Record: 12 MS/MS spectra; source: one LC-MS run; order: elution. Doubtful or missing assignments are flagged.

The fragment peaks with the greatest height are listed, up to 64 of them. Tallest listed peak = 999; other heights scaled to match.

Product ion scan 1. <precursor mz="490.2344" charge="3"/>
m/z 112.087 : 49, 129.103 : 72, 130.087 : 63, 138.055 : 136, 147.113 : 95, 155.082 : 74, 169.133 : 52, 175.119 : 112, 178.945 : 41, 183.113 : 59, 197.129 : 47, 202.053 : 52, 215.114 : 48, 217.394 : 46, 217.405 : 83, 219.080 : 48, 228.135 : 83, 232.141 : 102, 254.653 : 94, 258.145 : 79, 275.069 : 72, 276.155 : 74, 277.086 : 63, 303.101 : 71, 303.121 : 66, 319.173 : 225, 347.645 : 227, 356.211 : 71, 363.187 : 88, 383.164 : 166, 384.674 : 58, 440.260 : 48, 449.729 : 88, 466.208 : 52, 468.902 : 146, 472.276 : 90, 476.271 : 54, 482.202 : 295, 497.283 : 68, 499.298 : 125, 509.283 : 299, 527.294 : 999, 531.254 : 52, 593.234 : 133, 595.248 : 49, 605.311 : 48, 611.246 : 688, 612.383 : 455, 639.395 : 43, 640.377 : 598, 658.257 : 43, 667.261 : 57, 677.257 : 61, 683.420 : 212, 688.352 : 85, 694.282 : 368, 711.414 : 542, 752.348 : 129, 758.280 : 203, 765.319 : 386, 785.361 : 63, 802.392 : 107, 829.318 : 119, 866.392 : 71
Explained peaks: 175.119 [y1 +R], 232.141 [y2 +G], 319.173 [y3 +S], 482.202 [y4 +M(+31.99)], 611.246 [y5 +E], 758.280 [y6 +M(+15.99)], 829.318 [y7 +A], 440.260 [b4], 527.294 [b5 +S], 640.377 [b6 +I], 711.414 [b7 +A], 356.211 [b7^2+], 215.114 [y2-17], 593.234 [y5-18], 694.282 [y6-64], 765.319 [y7-64], 509.283 [b5-18], 499.298 [a5], 612.383 [a6], 683.420 [a7], 468.902 [p-64^3+], 169.133 [internal PV-28], 197.129 [internal PV], 219.080 [internal AM(+15.99)], 277.086 [internal M(+15.99)E], 112.087 [R-17 immonium]
Putative peptide: RPVSSIAM(+15.99)EM(+31.99)SGR [high, 90%]

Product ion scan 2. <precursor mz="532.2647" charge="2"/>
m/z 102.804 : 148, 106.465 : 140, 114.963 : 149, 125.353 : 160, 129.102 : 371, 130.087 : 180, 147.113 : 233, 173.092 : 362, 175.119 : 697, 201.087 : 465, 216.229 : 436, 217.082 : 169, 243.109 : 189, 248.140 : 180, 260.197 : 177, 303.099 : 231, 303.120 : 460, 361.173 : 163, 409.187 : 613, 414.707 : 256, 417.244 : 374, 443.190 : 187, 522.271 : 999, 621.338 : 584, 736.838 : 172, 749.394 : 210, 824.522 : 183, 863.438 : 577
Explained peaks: 175.119 [y1 +R], 409.187 [y3 +AM(+31.99)], 522.271 [y4 +L], 621.338 [y5 +V], 749.394 [y6 +Q], 863.438 [y7 +N], 201.087 [b2 +AE], 443.190 [b4 +NQ], 173.092 [a2], 243.109 [internal NQ]
Putative peptide: AENQVLAM(+31.99)R [high, 85%]

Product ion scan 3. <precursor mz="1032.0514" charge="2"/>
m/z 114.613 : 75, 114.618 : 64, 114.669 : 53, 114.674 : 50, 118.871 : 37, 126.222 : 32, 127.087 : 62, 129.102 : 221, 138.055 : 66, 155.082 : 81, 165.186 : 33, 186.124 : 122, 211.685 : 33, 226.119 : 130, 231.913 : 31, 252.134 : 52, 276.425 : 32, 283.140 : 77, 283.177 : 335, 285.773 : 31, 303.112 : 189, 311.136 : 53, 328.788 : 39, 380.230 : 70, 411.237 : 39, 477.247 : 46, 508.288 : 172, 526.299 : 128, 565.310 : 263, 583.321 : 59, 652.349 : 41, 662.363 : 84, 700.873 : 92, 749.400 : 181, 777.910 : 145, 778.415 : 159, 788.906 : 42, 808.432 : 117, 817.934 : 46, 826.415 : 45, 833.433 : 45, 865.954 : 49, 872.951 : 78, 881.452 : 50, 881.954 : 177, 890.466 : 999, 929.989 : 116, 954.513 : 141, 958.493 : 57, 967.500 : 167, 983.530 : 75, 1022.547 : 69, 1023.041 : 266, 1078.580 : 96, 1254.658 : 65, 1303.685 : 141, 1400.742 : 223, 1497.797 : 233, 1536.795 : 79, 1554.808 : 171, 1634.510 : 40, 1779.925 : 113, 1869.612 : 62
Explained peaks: none made
Putative peptide: not identified

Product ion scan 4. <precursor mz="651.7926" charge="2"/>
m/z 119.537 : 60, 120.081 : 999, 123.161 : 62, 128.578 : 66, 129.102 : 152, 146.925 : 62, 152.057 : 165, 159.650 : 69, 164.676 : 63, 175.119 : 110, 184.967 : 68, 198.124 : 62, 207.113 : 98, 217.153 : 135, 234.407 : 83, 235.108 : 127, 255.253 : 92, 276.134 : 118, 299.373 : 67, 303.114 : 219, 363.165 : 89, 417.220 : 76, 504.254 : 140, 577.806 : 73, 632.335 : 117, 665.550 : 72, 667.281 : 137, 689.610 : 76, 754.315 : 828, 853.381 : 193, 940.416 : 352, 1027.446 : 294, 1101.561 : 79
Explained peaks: 175.119 [y1 +R], 417.220 [y5], 504.254 [y6 +S], 667.281 [y7 +M(+31.99)], 754.315 [y8 +S], 853.381 [y9 +V], 940.416 [y10 +S], 1027.446 [y11 +S], 276.134 [b3 +GAF], 363.165 [b4 +S], 207.113 [internal FS-28], 235.108 [internal FS], 120.081 [F immonium]
Putative peptide: GAFSSVSM(+31.99)SGGAGR [high, 90%]

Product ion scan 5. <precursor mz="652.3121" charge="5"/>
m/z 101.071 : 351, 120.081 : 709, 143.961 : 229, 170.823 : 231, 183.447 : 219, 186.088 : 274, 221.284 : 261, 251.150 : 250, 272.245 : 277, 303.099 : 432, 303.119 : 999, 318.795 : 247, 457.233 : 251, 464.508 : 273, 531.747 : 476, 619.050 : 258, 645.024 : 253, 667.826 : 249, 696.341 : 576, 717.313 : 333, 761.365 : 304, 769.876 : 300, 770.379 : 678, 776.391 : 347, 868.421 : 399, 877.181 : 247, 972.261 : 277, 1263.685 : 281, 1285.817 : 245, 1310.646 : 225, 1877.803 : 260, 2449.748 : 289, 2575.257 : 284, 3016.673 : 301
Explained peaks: 776.391 [y7], 457.233 [y8^2+ +H], 667.826 [y12^2+], 696.341 [y13^2+ +G], 769.876 [y14^2+ +F], 531.747 [b11^2+], 717.313 [b15^2+], 761.365 [y14-17^2+], 101.071 [Q immonium], 120.081 [F immonium], 770.379 [y14^2+ isotope]
Putative peptide: FGQGAHHAAGQAGNEAGRFGQGVHHGLSEGWK with an M+2 precursor [very low, 35%]; FGQGAHHAAGQAGN(+0.98)EAGRFGQGVHHGLSEGWK with an M+1 precursor [very low, 15%]; FGQGAHHAAGQAGNEAGRFGQ(+0.98)GVHHGLSEGWK with an M+1 precursor [very low, 5%]
A deamidated peptide is hard to tell from a heavier isotope of the unmodified one.

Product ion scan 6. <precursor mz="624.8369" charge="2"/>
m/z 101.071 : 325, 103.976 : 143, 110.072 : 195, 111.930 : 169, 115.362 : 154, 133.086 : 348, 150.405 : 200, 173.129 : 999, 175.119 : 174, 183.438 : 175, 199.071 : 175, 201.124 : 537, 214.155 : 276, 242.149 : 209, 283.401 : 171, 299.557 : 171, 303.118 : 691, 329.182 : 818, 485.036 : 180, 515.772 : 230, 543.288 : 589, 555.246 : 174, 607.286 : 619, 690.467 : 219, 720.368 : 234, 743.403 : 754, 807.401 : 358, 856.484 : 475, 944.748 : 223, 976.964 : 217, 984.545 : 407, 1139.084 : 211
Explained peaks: 175.119 [y1 +R], 607.286 [y5], 720.368 [y6 +L], 807.401 [y7 +S], 201.124 [b2 +TV], 329.182 [b3 +Q], 543.288 [y5-64], 743.403 [y7-64], 856.484 [y8-64], 984.545 [y9-64], 515.772 [y9-18^2+], 173.129 [a2], 101.071 [Q immonium]
Putative peptide: TVQISLPSTM(+15.99)R [very high, 98%]

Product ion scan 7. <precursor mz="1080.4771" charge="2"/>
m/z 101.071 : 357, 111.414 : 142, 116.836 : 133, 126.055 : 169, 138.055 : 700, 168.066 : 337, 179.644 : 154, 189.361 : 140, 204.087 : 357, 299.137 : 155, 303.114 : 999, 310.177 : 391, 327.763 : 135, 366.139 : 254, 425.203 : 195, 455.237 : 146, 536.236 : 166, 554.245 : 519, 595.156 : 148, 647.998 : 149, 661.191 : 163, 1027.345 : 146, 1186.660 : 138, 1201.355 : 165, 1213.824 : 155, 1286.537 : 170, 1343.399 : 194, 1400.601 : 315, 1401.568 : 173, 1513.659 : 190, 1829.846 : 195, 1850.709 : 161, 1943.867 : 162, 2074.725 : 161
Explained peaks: 310.177 [y2 +YK], 425.203 [y3 +D], 554.245 [y4 +E], 1400.601 [y11], 536.236 [y4-18], 299.137 [b3-18], 101.071 [Q immonium]
Putative peptide: TSQNSELNNM(+31.99)QDLVEDYK [very low, 35%]

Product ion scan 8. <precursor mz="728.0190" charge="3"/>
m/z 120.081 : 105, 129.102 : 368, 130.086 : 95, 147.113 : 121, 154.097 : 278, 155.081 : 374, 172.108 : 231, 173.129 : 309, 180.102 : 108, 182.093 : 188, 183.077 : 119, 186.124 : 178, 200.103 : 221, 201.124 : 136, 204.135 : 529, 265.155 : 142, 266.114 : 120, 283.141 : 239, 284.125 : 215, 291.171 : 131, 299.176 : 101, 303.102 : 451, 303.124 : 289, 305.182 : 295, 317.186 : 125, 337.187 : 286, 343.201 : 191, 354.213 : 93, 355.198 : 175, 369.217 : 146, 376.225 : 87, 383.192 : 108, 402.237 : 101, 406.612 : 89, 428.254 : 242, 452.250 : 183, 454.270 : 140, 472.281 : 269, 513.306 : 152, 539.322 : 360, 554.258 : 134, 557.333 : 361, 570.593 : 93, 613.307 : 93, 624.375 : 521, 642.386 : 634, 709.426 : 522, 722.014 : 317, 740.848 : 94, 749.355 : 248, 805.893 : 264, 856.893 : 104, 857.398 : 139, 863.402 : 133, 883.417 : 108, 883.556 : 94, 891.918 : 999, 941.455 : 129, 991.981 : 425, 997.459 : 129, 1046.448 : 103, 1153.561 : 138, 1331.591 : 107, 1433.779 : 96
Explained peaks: 147.113 [y1 +K], 204.135 [y2 +G], 305.182 [y3 +T], 452.250 [y4 +F], 997.459 [y9], 1153.561 [y10 +R], 749.355 [y13^2+ +NTE], 805.893 [y14^2+ +I], 863.402 [y15^2+ +D], 891.918 [y16^2+ +G], 941.455 [y17^2+ +V], 991.981 [y18^2+ +T], 200.103 [b2 +QA], 129.102 [y1-18], 130.086 [y1-17], 186.124 [y2-18], 182.093 [b2-18], 183.077 [b2-17], 283.141 [b3-18], 284.125 [b3-17], 383.192 [b4-17], 554.258 [b6-18], 883.417 [b9-17], 856.893 [b16-18^2+], 857.398 [b16-17^2+], 172.108 [a2], 722.014 [p-18^3+], 155.081 [internal PG], 173.129 [internal TV-28], 201.124 [internal TV], 120.081 [F immonium]
Putative peptide: QATVGDINTERPGM(+31.99)LDFTGK [high, 85%]

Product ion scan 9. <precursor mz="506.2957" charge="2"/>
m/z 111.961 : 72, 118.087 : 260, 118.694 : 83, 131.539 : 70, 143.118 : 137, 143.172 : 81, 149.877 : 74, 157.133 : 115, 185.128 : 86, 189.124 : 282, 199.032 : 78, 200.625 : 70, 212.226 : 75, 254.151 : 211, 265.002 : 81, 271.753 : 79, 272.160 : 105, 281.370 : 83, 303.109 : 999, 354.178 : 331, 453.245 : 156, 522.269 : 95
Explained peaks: 118.087 [y1 +V], 189.124 [y2 +A], 185.128 [b2 +LA], 272.160 [b3 +S], 254.151 [b3-18], 157.133 [a2], 354.178 [internal PAGGA], 453.245 [internal PAGGAV]
Putative peptide: LASVPAGGAVAV [moderate, 80%]

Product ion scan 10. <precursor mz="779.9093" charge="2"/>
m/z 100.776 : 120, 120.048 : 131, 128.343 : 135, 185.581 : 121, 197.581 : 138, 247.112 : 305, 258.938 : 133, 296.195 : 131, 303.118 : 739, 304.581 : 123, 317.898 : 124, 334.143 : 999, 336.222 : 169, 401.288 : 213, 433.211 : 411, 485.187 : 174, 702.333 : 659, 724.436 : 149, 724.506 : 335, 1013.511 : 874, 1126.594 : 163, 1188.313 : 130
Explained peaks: 702.333 [y6], 1013.511 [y9 +PTI], 1126.594 [y10 +L], 334.143 [b3 +SVM(+15.99)], 433.211 [b4 +V], 247.112 [internal VM(+15.99)], 485.187 [internal PEEE]
Putative peptide: SVM(+15.99)VLPTIPEEEAK [high, 90%]

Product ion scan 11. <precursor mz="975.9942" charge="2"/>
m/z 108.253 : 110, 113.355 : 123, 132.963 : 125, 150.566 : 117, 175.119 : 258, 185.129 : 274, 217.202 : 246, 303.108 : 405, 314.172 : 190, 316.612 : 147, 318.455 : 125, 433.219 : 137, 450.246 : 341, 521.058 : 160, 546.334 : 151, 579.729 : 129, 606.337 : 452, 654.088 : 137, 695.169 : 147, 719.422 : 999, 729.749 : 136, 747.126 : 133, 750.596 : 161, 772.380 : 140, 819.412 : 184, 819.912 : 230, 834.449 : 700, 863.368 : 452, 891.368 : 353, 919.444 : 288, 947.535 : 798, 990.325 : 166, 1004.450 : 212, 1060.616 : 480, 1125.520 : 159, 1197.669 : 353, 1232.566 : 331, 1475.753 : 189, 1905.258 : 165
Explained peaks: 175.119 [y1 +R], 450.246 [y4 +AGF], 606.337 [y6 +GV], 719.422 [y7 +I], 834.449 [y8 +D], 947.535 [y9 +I], 1060.616 [y10 +L], 1197.669 [y11 +H], 819.412 [y14^2+ +YM(+31.99)N], 919.444 [y16^2+ +AE], 185.129 [b2 +IA], 314.172 [b3 +E], 891.368 [b7], 1004.450 [b8 +L], 1232.566 [b10 +ID], 433.219 [y4-17], 863.368 [a7], 819.912 [y14^2+ isotope]
Putative peptide: IAEYM(+31.99)NHLIDIGVAGFR [high, 90%]

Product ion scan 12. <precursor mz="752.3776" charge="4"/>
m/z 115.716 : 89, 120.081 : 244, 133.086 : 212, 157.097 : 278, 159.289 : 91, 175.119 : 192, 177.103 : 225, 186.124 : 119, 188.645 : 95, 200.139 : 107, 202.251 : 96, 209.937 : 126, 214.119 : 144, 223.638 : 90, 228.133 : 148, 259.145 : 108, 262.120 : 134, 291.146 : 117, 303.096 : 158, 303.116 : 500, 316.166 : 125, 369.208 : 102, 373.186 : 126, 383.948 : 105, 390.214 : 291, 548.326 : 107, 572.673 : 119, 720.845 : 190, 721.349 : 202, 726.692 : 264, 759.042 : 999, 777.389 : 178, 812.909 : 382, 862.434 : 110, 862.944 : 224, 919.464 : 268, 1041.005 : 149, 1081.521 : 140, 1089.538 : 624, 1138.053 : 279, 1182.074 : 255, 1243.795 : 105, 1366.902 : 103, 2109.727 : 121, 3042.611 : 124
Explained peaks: 175.119 [y1 +R], 720.845 [y10^2+], 777.389 [y11^2+ +I], 812.909 [y12^2+ +A], 862.434 [y13^2+ +V], 919.464 [y14^2+ +N], 1041.005 [y16^2+ +NE], 1089.538 [y17^2+ +P], 726.692 [y17^3+], 1138.053 [y18^2+ +P], 759.042 [y18^3+], 262.120 [b3 +GFG], 177.103 [a2], 157.097 [internal GV], 186.124 [internal NV-28], 200.139 [internal VQ-28], 214.119 [internal NV], 228.133 [internal VQ], 120.081 [F immonium], 721.349 [y10^2+ isotope]
Putative peptide: GFGGVQVSPPNENVAIHNPFRPW(+15.99)WER [very low, 15%]; GFGGVQVSPPNENVAIHNPFRPWW(+15.99)ER [very low, 15%]; GFGGVQVSPPNENVAIH(+15.99)NPFRPWWER [very low, 5%]
The fragments leave the site open.

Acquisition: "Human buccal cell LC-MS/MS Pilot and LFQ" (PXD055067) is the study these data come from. The biological source of the sample is Homo sapiens. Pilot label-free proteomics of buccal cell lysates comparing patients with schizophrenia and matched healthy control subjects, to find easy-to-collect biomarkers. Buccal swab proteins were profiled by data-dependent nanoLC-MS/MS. Recorded for this sample: material: buccal epithelial cells; clinical group: schizophrenia. The proteins underwent trypsin digestion. Instrument: Q Exactive HF-X (fragmentation by HCD).